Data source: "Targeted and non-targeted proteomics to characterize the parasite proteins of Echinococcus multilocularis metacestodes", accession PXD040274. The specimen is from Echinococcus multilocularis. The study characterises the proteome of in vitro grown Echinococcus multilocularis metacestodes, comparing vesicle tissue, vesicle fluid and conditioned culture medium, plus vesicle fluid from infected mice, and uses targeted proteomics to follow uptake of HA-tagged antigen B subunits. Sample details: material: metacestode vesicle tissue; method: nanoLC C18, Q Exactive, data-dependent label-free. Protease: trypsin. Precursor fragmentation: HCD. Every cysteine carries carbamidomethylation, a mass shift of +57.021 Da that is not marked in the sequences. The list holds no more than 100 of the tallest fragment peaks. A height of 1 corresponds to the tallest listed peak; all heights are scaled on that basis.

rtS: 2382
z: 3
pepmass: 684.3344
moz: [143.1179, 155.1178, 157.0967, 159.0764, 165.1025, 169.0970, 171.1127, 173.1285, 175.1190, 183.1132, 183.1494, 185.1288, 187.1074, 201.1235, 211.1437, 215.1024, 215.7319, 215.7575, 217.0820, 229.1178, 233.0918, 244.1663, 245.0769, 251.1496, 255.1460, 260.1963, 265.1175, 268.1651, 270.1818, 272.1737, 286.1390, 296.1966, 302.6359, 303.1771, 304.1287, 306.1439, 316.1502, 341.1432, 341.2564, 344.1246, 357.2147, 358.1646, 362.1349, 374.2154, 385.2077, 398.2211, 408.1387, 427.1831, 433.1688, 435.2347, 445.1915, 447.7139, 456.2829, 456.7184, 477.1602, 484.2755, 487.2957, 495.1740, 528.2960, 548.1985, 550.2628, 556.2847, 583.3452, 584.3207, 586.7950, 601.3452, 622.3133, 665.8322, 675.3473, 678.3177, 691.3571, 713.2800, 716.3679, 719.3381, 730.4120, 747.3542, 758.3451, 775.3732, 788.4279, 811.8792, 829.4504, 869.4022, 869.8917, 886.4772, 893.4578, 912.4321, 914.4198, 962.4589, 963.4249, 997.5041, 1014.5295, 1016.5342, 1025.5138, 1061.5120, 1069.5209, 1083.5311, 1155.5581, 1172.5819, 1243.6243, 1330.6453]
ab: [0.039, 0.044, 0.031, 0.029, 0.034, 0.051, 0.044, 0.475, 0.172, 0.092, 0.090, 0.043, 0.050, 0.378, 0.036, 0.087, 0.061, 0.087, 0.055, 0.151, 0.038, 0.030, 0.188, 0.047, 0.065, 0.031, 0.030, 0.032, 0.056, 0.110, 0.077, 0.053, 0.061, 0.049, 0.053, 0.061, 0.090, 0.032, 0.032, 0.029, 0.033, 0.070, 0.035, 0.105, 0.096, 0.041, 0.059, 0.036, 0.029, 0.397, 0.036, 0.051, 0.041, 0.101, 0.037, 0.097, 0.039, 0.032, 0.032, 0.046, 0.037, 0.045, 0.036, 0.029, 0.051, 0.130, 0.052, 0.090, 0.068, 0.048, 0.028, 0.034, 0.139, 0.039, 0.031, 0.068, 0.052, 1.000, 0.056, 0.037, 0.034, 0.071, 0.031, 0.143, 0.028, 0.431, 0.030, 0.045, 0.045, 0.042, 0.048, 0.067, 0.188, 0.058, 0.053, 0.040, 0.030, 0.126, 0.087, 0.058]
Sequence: LSLDEYSAFLHPQDYPR [confident]
Modifications: none
Monoisotopic mass: 2049.9796 Da
Matched intensity: 62%
Cleavages seen: 15 of 16
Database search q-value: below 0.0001
Protein: Reticulocalbin-3 (EmuJ_000781500, A0A068YDE7)
Protein's organism: Echinococcus multilocularis
Measured neutral mass: 2049.981 Da
Residues the ladder does not order: L1-S2
Explained peaks: {"internal SA": 159.0764, "a2": 173.1285, "y1": 175.1190, "b2-H2O": 183.1132, "b2": 201.1235, "internal DE-CO": 217.0820, "internal LD": 229.1178, "internal DE": 245.0769, "internal LH": 251.1496, "y2-NH3": 255.1460, "y2": 272.1737, "b3-H2O": 296.1966, "internal SAF": 306.1439, "internal SLD": 316.1502, "internal PQD": 341.1432, "internal FLH": 398.2211, "internal DEY": 408.1387, "y3": 435.2347, "internal SLDE": 445.1915, "y7-H2O++": 447.7139, "y7++": 456.7184, "internal DEYS": 495.1740, "y4": 550.2628, "y9++": 586.7950, "y10++": 622.3133, "y11++": 665.8322, "y5": 678.3177, "y12++": 747.3542, "y6-NH3": 758.3451, "y6": 775.3732, "y13++": 811.8792, "y14++": 869.4022, "y7": 912.4321, "y8": 1025.5138, "y9-NH3": 1155.5581, "y9": 1172.5819, "y10": 1243.6243, "y11": 1330.6453}